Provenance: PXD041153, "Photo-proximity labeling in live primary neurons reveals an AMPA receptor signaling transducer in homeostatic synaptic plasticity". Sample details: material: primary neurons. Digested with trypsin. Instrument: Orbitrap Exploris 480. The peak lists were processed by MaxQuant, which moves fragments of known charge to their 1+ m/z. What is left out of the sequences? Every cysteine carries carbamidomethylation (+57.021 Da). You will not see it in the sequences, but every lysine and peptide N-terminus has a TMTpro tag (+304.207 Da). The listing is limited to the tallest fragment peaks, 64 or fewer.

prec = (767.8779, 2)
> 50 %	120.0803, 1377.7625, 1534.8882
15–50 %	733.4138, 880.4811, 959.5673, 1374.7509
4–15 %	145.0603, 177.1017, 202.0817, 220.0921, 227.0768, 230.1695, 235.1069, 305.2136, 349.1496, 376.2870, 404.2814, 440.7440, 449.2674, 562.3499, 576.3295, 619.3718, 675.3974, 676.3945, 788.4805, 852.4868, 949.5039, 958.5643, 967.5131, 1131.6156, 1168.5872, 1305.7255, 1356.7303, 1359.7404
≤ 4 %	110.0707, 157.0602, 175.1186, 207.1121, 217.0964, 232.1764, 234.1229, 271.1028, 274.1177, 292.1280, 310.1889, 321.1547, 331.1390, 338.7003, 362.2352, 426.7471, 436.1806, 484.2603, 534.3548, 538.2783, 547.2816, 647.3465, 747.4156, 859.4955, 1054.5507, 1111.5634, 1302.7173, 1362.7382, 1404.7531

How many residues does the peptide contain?
Residues: 15.

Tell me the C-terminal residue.
Glycine, i.e. G.

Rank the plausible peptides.
GSLGGGFSSGGFSGG
Confidence: confident

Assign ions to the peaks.
120.0803 → imm F
733.4138 → b6
880.4811 → b7
676.3945 → b5
852.4868 → a7
1168.5872 → b11
220.0921 → y3
619.3718 → b4
967.5131 → b8
562.3499 → b3
449.2674 → b2
949.5039 → b8-H2O
202.0817 → y3-H2O
349.1496 → y4-H2O
305.2136 → tag ion
534.3548 → a3
1111.5634 → b10
274.1177 → int. GFS-H2O
292.1280 → int. GFS
362.2352 → b1
1054.5507 → b9

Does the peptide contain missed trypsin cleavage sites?
No site was missed.

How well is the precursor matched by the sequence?
The error is +1.8 ppm, given a calculated m/z of 767.8765.